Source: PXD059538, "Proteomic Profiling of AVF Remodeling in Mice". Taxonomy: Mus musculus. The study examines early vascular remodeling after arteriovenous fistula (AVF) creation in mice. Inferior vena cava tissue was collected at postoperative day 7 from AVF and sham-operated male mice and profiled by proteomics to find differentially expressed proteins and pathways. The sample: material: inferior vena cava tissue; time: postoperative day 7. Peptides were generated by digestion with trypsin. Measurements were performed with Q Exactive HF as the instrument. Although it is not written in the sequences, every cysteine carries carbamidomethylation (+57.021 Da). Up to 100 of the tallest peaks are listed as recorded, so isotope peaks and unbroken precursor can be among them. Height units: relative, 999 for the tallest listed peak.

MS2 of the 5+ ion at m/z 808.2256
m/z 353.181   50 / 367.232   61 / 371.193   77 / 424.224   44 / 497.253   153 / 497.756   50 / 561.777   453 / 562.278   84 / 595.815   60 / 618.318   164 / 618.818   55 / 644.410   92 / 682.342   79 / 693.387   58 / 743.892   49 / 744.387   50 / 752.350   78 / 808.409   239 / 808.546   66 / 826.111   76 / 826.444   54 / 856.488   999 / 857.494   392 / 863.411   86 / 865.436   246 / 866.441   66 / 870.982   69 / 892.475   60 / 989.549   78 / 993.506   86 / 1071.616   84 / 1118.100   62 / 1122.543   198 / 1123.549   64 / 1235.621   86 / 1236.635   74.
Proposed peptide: KLHDEEIQELQAQIQEQHVQIDVDVSKPDLTAALR (prob. 0.90)
Modifications: none
Bonds covered: 10 of 34
Precursor neutral mass: 4036.092 Da
Residues the ladder does not order: K1-E6, A12-V19, Q20-V25, S26-K27, P28-D29, L30-R35
Peak annotations: 644.41 (y6) | 856.49 (y8) | 1071.62 (y10) | 870.98 (y16^2) | 752.35 (b6) | 865.44 (b7) | 993.51 (b8) | 497.25 (b8^2) | 1122.54 (b9) | 561.78 (b9^2) | 1235.62 (b10) | 618.32 (b10^2) | 682.34 (b11^2) | 424.22 (b7-H2O^2) | 353.18 (int. EIQ-H2O) | 371.19 (int. EIQ) | 497.76 (b8^2 iso1) | 562.28 (b9^2 iso1) | 618.82 (b10^2 iso1) | 857.49 (y8 iso1) | 866.44 (b7 iso1) | 1123.55 (b9 iso1)